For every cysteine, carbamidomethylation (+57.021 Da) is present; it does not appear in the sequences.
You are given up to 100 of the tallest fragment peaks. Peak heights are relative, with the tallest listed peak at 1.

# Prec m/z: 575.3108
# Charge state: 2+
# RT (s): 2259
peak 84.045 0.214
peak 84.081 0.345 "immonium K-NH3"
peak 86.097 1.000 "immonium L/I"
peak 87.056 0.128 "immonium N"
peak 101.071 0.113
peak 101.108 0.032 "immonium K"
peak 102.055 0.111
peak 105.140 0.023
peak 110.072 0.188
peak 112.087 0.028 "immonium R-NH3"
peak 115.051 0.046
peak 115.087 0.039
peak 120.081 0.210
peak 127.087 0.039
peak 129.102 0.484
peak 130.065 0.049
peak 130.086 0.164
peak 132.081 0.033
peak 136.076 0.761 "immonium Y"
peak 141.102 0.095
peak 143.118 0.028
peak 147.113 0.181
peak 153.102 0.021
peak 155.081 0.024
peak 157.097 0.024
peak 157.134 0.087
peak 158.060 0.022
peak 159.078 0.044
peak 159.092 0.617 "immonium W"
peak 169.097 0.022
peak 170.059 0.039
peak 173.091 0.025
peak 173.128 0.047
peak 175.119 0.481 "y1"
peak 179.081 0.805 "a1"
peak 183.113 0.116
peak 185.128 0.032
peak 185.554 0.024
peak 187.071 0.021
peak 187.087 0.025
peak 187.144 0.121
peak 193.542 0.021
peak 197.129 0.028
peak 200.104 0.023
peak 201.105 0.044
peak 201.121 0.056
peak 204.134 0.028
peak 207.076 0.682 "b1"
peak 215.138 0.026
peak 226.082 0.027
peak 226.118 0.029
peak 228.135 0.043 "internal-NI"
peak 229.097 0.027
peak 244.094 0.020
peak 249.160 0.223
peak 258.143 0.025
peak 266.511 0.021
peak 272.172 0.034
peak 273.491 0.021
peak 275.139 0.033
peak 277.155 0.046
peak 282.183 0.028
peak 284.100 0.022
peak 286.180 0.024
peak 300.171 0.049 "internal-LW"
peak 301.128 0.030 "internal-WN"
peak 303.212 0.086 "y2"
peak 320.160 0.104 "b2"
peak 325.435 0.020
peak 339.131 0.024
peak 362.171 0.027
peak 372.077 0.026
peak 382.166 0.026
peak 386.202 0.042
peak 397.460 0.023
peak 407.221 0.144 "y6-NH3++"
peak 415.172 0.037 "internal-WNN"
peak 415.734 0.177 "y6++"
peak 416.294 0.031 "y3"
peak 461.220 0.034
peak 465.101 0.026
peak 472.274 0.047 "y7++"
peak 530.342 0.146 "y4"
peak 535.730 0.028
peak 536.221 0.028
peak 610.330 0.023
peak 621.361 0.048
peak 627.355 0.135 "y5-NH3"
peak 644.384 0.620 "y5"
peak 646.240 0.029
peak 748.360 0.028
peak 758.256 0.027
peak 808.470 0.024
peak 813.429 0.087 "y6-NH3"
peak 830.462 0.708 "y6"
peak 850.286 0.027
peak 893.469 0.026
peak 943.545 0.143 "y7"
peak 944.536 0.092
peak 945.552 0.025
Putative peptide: (carb)-YLWNNIKR (confidence 0.99)
Modifications: carbamylation on the N-terminus
Calculated mass: 1148.6091 Da
Share of listed intensity explained: 64%
Bond coverage: 7 of 7
Source protein: Calpain small subunit 1 (CAPNS1, P04632)
Neutral mass: 1148.607 Da

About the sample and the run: Sampled organism(s): Homo sapiens. Recorded for this sample: material: lung tissue; clinical group: adjacent non-tumor lung; method: label-free LC-MS/MS, Q Exactive, basic reversed-phase fractionation; fraction: bRPLC fraction 08. Enzyme: trypsin. For these spectra the fragmentation method was HCD.